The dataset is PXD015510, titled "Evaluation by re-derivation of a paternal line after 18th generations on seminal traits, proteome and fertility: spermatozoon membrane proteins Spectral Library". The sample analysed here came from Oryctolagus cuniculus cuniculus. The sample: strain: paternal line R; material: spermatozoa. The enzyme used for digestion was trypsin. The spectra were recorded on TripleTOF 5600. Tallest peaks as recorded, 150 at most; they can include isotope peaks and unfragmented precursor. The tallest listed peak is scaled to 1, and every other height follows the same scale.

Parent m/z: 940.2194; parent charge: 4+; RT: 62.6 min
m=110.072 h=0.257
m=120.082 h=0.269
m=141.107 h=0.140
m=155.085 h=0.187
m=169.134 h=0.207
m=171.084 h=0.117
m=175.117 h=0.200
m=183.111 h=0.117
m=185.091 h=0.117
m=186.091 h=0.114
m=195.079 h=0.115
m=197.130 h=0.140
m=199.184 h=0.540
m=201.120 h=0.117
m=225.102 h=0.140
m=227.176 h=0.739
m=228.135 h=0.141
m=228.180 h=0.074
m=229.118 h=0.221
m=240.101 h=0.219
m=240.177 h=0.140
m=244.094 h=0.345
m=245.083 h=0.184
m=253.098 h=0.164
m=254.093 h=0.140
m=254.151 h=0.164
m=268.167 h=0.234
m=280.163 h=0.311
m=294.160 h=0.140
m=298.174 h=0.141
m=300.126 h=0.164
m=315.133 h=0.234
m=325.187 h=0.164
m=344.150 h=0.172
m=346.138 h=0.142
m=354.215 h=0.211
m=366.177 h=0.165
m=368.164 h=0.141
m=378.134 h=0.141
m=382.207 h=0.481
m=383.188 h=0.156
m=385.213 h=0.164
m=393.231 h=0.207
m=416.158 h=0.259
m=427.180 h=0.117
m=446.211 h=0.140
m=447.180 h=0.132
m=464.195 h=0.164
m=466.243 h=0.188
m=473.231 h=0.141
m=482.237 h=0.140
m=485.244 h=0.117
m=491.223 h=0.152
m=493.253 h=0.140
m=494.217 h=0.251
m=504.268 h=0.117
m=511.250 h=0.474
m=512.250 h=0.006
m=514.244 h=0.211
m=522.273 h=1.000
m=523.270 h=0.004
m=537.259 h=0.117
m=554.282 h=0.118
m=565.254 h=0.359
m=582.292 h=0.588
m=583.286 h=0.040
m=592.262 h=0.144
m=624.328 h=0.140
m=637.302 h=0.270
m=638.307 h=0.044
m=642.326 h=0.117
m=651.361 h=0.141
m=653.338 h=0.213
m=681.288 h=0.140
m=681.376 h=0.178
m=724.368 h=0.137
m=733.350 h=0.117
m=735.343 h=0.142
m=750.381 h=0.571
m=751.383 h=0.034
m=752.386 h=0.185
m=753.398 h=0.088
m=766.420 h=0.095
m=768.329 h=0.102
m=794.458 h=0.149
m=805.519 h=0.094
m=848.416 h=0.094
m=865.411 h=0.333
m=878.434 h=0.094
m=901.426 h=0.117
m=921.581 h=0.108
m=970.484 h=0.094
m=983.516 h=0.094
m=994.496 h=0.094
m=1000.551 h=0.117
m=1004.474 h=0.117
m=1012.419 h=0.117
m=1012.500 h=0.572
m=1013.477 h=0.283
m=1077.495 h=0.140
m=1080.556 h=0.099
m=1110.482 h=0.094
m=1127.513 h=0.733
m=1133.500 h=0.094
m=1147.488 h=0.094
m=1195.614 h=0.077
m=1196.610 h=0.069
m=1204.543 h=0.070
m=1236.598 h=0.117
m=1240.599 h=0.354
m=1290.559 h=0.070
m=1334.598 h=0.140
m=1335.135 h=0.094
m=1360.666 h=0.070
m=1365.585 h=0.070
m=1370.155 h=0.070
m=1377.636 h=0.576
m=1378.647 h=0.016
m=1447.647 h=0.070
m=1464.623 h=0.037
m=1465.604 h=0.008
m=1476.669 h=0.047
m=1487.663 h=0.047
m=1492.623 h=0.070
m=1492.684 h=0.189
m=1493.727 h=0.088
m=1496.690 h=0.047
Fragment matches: 175.117 y1 | 393.231 y3 | 522.273 y4 | 637.302 y5 | 750.381 y6 | 865.411 y7 | 1012.500 y8 | 1127.513 y9 | 1240.599 y10 | 1377.636 y11 | 1492.684 y12 | 1077.495 y17++ | 227.176 b2 | 504.268 y4-H2O | 733.350 y6-NH3 | 1110.482 y9-NH3 | 1004.474 y16-NH3++ | 1133.500 y18-NH3++ | 1360.666 y23-H2O++ | 199.184 a2 | 268.167 internal IPG | 315.133 internal NEA | 344.150 internal DLD | 378.134 internal DFD | 385.213 internal PVTS | 416.158 internal YDH | 582.292 internal PGINEA | 110.072 immonium H | 120.082 immonium F | 228.180 b2 13C | 638.307 y5 13C | 751.383 y6 13C | 1378.647 y11 13C
Rank 1: ILIPGINEAVAPVTSEEQQLYDHIDFDLDEFAR
Certainty: probable, 90%
Share of listed intensity explained: 42%
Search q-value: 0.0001
Organism: Oryctolagus cuniculus
Stretches of unproven order: I3-E16, E17-Y21, F31-A32